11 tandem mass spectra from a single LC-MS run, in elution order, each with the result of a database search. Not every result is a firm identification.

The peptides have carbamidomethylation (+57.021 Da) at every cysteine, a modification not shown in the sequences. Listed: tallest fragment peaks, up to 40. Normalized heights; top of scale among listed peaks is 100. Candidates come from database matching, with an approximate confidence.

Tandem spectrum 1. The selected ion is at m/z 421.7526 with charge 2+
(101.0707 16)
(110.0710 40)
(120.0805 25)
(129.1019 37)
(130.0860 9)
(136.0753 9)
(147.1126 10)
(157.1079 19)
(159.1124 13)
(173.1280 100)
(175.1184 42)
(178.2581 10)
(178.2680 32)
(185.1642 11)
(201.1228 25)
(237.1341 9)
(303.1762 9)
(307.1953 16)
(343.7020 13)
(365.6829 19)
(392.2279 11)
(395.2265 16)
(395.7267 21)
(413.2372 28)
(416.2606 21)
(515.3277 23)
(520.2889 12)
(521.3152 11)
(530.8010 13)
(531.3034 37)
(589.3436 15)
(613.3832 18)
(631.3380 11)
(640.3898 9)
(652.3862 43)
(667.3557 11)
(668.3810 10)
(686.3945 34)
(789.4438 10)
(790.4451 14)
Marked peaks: imm. F at 120.0805 | y1-H2O at 157.1079 | y1 at 175.1184 | b2-NH3 at 237.1341 | y6++ at 343.7020 | precursor-NH3++ at 413.2372 | b5 at 521.3152 | y5 at 589.3436 | a6 at 640.3898 | b6 at 668.3810 | y6 at 686.3945
Sequence: RPPGLFR
Conf.: 95%
Error: -1.9 ppm
Backbone bonds with an ion: 4 of 6
Likely co-fragmented peptide: TVSALHHVLQR, 3+, precursor 420.91. Ions: b2 at 201.1228 | y2 at 303.1762 | y3 at 416.2606 | y4 at 515.3277 | y5 at 652.3862 | y6 at 789.4438

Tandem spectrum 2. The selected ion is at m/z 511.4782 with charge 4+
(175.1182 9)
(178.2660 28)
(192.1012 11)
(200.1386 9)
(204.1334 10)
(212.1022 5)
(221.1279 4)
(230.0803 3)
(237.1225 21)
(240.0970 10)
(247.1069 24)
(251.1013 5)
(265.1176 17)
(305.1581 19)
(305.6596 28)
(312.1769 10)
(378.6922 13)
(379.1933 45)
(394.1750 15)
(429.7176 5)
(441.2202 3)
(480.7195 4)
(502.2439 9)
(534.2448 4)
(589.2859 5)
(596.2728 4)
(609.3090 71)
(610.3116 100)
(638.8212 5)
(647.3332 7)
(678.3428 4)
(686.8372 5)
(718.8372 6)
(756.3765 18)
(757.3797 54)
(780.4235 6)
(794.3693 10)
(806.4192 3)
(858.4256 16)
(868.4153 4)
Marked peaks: y2 at 204.1334 | b2-H2O at 240.0970 | y10++ at 589.2859 | y11++ at 638.8212 | y6 at 678.3428 | y12-CH4SO++ at 686.8372 | y12++ at 718.8372
Sequence: EQADYCVSHM(ox)KPYVDGK
Conf.: 90%
Error: -1.8 ppm
Backbone bonds with an ion: 5 of 16

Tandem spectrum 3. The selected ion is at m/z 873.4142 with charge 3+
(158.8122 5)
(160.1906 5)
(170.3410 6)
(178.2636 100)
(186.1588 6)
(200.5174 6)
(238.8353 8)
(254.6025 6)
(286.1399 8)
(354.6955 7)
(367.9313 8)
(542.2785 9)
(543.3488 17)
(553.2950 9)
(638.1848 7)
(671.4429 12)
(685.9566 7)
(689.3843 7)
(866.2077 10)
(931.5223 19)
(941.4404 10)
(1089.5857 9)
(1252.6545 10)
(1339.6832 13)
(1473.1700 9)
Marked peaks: b3 at 286.1399 | y5 at 543.3488 | y6 at 671.4429
Sequence: IGDGEDDETEEGTGDISQVKPVLSK
Conf.: 60%

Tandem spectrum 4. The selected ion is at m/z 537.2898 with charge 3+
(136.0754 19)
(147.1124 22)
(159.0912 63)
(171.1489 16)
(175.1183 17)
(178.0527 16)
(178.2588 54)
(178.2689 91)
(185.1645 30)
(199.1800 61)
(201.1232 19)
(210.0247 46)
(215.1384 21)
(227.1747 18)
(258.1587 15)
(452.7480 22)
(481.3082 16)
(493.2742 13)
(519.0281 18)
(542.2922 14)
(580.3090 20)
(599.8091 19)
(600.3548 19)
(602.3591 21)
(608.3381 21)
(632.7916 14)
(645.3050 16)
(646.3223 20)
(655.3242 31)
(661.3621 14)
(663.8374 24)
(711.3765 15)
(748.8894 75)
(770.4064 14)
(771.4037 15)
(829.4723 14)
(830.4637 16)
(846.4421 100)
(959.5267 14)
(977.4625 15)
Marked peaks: imm. Y at 136.0754 | y1 at 147.1124 | y2-NH3 at 201.1232 | y4 at 493.2742 | y9++ at 542.2922 | y10++ at 599.8091 | y11-NH3++ at 655.3242 | y11++ at 663.8374 | y12-H2O++ at 711.3765 | y13++ at 748.8894
Sequence: LGLQDGKEYLFQAK
Conf.: 90%
Error: -2.2 ppm
Backbone bonds with an ion: 6 of 13

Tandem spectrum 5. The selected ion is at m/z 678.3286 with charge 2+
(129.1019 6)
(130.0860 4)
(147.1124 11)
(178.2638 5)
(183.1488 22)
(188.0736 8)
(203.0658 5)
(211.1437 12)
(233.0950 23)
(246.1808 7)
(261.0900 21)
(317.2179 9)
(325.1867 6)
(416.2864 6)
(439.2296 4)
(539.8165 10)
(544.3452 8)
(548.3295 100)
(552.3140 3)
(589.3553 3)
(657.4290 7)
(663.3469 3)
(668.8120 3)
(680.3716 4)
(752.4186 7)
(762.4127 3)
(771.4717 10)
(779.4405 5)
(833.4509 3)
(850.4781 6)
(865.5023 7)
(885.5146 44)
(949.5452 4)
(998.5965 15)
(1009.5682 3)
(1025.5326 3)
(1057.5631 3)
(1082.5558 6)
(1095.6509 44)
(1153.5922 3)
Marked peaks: y1-H2O at 129.1019 | y1-NH3 at 130.0860 | y1 at 147.1124 | b2 at 203.0658 | y2 at 246.1808 | y5 at 589.3553 | y6 at 752.4186 | y7 at 865.5023 | y8 at 1025.5326 | y9 at 1082.5558 | y10 at 1153.5922
Sequence: SDAGCLYELTVK
Conf.: 90%
Error: -0.9 ppm
Backbone bonds with an ion: 8 of 11
Likely co-fragmented peptide: MEPLNNLQVAVK, 2+, precursor 678.37. Ions: b2 at 261.0900 | y3 at 317.2179 | y4 at 416.2864 | y5 at 544.3452 | y6 at 657.4290 | y7 at 771.4717 | y8 at 885.5146 | y9 at 998.5965 | y10 at 1095.6509

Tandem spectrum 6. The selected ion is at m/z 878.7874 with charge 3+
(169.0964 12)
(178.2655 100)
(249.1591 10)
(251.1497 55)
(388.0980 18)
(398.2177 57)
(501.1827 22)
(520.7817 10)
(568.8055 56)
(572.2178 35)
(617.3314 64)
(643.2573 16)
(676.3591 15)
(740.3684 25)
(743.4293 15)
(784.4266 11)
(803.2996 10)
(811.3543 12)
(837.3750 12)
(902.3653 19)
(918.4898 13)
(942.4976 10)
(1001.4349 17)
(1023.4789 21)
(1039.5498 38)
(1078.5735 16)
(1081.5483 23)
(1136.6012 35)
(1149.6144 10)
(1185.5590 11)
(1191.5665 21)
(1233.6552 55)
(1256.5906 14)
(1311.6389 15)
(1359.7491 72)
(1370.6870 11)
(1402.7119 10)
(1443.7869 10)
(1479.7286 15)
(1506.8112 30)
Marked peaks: y11++ at 568.8055 | y12++ at 617.3314 | y7 at 784.4266 | b8-H2O at 837.3750 | y9 at 942.4976 | b10 at 1023.4789 | y10 at 1039.5498 | y11 at 1136.6012 | b12 at 1191.5665 | y12 at 1233.6552 | y14 at 1443.7869
Sequence: EPPPAYEAPAPAPLPPPSAPSLQPSR
Conf.: 90%
Error: -3.3 ppm
Backbone bonds with an ion: 7 of 25
Likely co-fragmented peptide: IHFPLATYAPVISAEK, 2+, precursor 878.98. Ions: b2 at 251.1497 | b3 at 398.2177 | y7 at 743.4293 | y10 at 1078.5735 | y11 at 1149.6144 | y13 at 1359.7491 | y14 at 1506.8112

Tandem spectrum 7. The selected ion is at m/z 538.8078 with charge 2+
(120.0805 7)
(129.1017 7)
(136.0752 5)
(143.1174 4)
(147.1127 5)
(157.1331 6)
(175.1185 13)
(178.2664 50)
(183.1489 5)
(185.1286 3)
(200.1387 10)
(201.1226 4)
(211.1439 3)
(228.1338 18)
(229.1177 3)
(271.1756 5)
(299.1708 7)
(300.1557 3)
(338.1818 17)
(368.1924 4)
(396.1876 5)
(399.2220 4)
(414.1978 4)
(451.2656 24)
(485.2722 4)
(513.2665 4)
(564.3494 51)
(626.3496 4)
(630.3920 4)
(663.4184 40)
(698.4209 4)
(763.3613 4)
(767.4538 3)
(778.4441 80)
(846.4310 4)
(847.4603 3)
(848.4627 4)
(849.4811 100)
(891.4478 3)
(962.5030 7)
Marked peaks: imm. Y at 136.0752 | internal IA-CO at 157.1331 | y1 at 175.1185 | internal IA at 185.1286 | a3 at 200.1387 | b3 at 228.1338 | a4 at 271.1756 | b4 at 299.1708 | internal IAD at 300.1557 | y2 at 338.1818 | b5-H2O at 396.1876 | internal IADV at 399.2220 | b5 at 414.1978 | y3 at 451.2656 | a6 at 485.2722 | b6 at 513.2665 | y4 at 564.3494 | b7 at 626.3496 | y5 at 663.4184 | y6 at 778.4441 | y7 at 849.4811
Sequence: GGIADVLLYR
Conf.: 99%
Error: -1.4 ppm
Backbone bonds with an ion: 7 of 9

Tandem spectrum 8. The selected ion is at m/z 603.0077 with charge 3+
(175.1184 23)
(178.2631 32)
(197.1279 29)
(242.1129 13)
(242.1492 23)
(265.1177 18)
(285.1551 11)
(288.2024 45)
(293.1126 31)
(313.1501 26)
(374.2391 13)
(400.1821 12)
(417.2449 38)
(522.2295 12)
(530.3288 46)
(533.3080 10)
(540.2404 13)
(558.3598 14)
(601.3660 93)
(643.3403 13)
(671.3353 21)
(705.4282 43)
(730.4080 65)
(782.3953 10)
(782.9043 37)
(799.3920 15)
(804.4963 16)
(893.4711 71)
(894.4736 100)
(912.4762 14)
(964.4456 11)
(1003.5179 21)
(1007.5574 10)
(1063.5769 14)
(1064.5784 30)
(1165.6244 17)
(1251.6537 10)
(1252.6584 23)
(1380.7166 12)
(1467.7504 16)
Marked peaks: y3 at 374.2391 | b4 at 533.3080 | y5 at 558.3598 | y6 at 705.4282 | y7 at 804.4963 | b8 at 1003.5179
Sequence: KYQILNNEVFAILNK
Conf.: 90%
Error: -1.5 ppm
Backbone bonds with an ion: 5 of 14
Likely co-fragmented peptide: AAVPSGASTGIYEALELR, 3+, precursor 602.32. Ions: y1 at 175.1184 | b3 at 242.1492 | y2 at 288.2024 | y3 at 417.2449 | y4 at 530.3288 | y5 at 601.3660 | y6 at 730.4080 | b10 at 799.3920 | y7 at 893.4711 | b11 at 912.4762 | y9 at 1063.5769 | y11 at 1251.6537

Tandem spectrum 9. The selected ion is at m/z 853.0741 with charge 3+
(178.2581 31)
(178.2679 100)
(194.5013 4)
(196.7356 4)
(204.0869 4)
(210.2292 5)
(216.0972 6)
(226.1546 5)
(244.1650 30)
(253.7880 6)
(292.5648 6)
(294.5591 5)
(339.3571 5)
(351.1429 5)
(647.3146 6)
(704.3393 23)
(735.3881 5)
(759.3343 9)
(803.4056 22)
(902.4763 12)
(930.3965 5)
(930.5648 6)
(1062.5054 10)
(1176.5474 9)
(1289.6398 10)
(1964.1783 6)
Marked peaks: b2 at 216.0972 | y2-H2O at 226.1546 | y2 at 244.1650 | y6 at 647.3146 | y7 at 704.3393 | b7-H2O at 759.3343 | y8 at 803.4056 | y9 at 902.4763 | y10 at 1062.5054 | y11 at 1176.5474 | y12 at 1289.6398
Sequence: SQTESMLISGYALNCVVGSQGMPK
Conf.: 90%
Error: -0.7 ppm
Backbone bonds with an ion: 9 of 23

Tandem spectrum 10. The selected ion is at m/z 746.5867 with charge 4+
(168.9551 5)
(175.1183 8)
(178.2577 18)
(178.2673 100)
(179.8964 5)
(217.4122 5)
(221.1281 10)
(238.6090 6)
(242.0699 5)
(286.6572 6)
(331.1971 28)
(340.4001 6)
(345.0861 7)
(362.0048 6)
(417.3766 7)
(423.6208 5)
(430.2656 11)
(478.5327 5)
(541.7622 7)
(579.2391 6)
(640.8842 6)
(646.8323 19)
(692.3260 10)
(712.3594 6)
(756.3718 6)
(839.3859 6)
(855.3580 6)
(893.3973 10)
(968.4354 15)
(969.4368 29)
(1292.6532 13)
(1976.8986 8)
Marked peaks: y1 at 175.1183 | y9++ at 541.7622 | b5 at 579.2391 | y11++ at 646.8323 | b6 at 692.3260 | y12++ at 712.3594 | b7 at 839.3859 | y15++ at 893.3973 | b8 at 968.4354 | y8 at 969.4368 | y11 at 1292.6532
Sequence: DGKDYIFEVMDCSMPLIGEHQVEDR
Conf.: 90%
Error: -0.7 ppm
Backbone bonds with an ion: 10 of 24

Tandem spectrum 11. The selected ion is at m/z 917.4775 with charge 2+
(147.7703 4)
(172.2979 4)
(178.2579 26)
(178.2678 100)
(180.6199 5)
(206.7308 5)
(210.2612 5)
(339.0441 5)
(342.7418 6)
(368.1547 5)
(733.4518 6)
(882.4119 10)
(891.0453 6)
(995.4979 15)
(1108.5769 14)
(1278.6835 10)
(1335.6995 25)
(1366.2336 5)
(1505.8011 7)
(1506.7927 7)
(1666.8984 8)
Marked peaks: b5-H2O at 368.1547 | y7 at 882.4119 | y8 at 995.4979 | y9 at 1108.5769 | y11 at 1278.6835 | y12 at 1335.6995 | y14 at 1505.8011 | y14 13C at 1506.7927
Sequence: EGAAGLGGLLLTGWTFDR
Conf.: 90%
Error: -0.9 ppm
Backbone bonds with an ion: 6 of 17

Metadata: Conditions of this sample: organism: Papio (baboon). Protein digestion was performed with trypsin. The instrument in this experiment was Orbitrap Fusion Lumos; ions were fragmented by HCD.